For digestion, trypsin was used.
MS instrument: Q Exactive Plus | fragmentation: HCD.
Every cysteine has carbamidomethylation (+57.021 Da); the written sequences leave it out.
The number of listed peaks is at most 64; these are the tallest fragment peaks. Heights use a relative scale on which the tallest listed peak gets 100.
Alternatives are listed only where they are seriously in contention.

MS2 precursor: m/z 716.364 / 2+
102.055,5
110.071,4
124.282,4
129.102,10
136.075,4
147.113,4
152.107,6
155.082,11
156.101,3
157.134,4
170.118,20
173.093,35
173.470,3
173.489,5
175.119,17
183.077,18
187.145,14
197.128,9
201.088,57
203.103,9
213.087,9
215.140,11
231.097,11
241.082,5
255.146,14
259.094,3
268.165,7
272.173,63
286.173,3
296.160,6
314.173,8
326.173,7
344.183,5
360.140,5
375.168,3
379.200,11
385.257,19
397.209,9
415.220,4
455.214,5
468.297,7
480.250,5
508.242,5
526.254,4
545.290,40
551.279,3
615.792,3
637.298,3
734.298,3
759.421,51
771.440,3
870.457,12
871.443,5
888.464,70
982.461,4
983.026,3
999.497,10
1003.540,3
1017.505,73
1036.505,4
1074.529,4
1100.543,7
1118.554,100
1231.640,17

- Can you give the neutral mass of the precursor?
  1430.713 Da, found by subtracting 1.00728 from the m/z and multiplying the difference by 2.

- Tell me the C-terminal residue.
  Arginine (R).

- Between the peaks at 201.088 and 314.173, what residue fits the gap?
  The gap amounts to 113.085; the matching residue is leucine or isoleucine (L/I) at residue mass 113.084.

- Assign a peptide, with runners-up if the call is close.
  EALTEEK(+86.04)CLPR (0.90)

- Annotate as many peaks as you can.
  175.12 [y1] | 272.17 [y2] | 385.26 [y3] | 545.29 [y4] | 759.42 [y5] | 888.46 [y6] | 1017.51 [y7] | 1118.55 [y8] | 1231.64 [y9] | 201.09 [b2] | 314.17 [b3] | 415.22 [b4] | 255.15 [y2-17] | 870.46 [y6-18] | 871.44 [y6-17] | 999.50 [y7-18] | 1100.54 [y8-18] | 183.08 [b2-18] | 296.16 [b3-18] | 397.21 [b4-18] | 526.25 [b5-18] | 102.06 [a1] | 173.09 [a2] | 286.17 [a3] | 187.15 [internal LT-28] | 197.13 [internal LT-18] | 203.10 [internal TE-28] | 213.09 [internal TE-18] | 215.14 [internal LT] | 231.10 [internal TE] | 241.08 [internal EE-18] | 259.09 [internal EE] | 326.17 [internal EK(+86.04)-18] | 344.18 [internal EK(+86.04)] | 360.14 [internal TEE] | 375.17 [internal K(+86.04)C]

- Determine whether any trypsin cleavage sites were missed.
  Zero missed sites.

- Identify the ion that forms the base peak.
  The peak at m/z 1118.554 is y8: the last 8 residues (TEEKCLPR), charge 1+.